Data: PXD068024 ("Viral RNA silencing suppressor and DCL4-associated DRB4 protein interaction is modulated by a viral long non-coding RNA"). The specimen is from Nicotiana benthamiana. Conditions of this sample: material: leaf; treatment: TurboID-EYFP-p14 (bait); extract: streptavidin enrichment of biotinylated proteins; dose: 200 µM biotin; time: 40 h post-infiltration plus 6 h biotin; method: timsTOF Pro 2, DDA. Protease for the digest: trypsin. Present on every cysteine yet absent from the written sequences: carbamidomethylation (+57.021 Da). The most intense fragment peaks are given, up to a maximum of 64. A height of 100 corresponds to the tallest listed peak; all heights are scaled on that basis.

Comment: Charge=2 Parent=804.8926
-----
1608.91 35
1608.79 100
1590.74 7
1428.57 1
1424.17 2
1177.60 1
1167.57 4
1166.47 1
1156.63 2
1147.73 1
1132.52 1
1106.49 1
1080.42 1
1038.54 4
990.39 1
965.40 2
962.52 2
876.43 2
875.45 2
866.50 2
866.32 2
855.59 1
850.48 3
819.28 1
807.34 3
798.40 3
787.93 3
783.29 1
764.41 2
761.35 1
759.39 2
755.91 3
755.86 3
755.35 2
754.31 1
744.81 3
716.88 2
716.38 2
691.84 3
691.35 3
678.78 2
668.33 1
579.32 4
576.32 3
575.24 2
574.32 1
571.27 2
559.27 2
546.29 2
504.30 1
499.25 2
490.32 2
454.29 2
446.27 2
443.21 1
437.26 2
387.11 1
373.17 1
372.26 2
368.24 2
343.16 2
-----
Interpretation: VENVEYDKEGSALR (prob. 0.90)
Chemical formula: C68H109N19O26
Theoretical neutral mass: 1607.7791 Da
Precursor error: -5.3 ppm
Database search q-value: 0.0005
Residues the ladder does not order: E2-N3, D7-E9, S11-R14
Peak identities:
-----
1608.91 35 ?
1608.79 100 precursor
1590.74 7 ?
1428.57 1 ?
1424.17 2 ?
1177.60 1 ?
1167.57 4 y(10)
1166.47 1 ?
1156.63 2 ?
1147.73 1 ?
1132.52 1 ?
1106.49 1 b(9)
1080.42 1 ?
1038.54 4 y(9)
990.39 1 ?
965.40 2 ?
962.52 2 ?
876.43 2 ?
875.45 2 y(8)
866.50 2 ?
866.32 2 ?
855.59 1 ?
850.48 3 ?
819.28 1 ?
807.34 3 ?
798.40 3 ?
787.93 3 ?
783.29 1 ?
764.41 2 ?
761.35 1 ?
759.39 2 ?
755.91 3 ?
755.86 3 y(13)^2 M+1
755.35 2 y(13)^2
754.31 1 ?
744.81 3 ?
716.88 2 ?
716.38 2 ?
691.84 3 ?
691.35 3 ?
678.78 2 ?
668.33 1 ?
579.32 4 ?
576.32 3 ?
575.24 2 ?
574.32 1 ?
571.27 2 b(5)
559.27 2 ?
546.29 2 ?
504.30 1 ?
499.25 2 ?
490.32 2 ?
454.29 2 ?
446.27 2 y(4)
443.21 1 ?
437.26 2 ?
387.11 1 ?
373.17 1 ?
372.26 2 ?
368.24 2 ?
343.16 2 b(3)
-----